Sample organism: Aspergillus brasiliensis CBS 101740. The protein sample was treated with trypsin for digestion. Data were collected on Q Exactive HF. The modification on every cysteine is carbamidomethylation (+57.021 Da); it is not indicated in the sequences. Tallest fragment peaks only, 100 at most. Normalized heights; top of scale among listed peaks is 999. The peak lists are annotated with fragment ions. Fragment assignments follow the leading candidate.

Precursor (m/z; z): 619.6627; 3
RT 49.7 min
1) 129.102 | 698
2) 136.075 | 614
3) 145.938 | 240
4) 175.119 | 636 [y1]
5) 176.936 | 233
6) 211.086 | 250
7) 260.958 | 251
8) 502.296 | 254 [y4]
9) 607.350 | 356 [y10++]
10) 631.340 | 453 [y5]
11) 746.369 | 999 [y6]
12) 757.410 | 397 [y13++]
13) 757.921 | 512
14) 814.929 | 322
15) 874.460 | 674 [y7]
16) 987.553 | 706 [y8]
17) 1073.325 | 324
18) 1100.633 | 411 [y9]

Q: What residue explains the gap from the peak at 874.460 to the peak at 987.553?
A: That is a gap of 113.093, so it matches leucine or isoleucine (L/I) (residue mass 113.084).

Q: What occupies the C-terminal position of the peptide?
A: Arginine, symbol R.

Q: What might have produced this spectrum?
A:
1) AGTNGQDLLLKDEVLDR (confident, 99%)

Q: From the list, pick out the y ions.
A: y1, y4, y5, y6, y7, y8, y9, y10 and y13.

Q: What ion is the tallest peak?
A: mz=746.369; ion=y6; description=the last 6 residues (DEVLDR), charge 1+

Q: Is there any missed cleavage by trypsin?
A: The number of missed sites is 1: after K11.

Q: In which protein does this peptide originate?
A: Prephenate dehydrogenase [NADP(+)] (ASPBRDRAFT_51846, A0A1L9UWX2), residues 281 to 297.